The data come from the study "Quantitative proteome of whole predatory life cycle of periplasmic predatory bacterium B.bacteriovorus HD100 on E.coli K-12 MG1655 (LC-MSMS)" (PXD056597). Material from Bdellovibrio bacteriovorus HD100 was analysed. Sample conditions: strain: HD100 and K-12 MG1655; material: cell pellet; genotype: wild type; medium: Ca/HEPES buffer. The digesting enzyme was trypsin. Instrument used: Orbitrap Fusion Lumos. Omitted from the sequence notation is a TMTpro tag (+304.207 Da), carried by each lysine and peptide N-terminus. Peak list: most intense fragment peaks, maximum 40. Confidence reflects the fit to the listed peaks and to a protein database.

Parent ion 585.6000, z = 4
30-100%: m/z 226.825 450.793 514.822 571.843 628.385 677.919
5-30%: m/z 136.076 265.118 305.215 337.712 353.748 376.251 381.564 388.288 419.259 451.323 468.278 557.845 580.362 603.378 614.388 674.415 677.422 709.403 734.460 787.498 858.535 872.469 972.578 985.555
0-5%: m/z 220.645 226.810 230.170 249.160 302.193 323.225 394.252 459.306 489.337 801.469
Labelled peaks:
m/z 451.32: y1+
m/z 580.36: y2+
m/z 709.40: y3+
m/z 872.47: y4+
m/z 985.56: y5+
m/z 468.28: b1+
m/z 450.79: b2++
m/z 514.82: b3++
m/z 571.84: b4++
m/z 628.39: b5++
m/z 677.92: b6++
m/z 734.46: b7++
m/z 136.08: Y immonium
m/z 305.22: whole tag
Match: YKQNIVLYEEK, secure, 99%
Mods: only the fixed ones
Formula: C90[13C]21H178N18[15N]6O29
Mass error: -0.4 ppm
Source protein: Ribonuclease G (cafA, Q6MGS1)
Order not fixed by the main ion series: none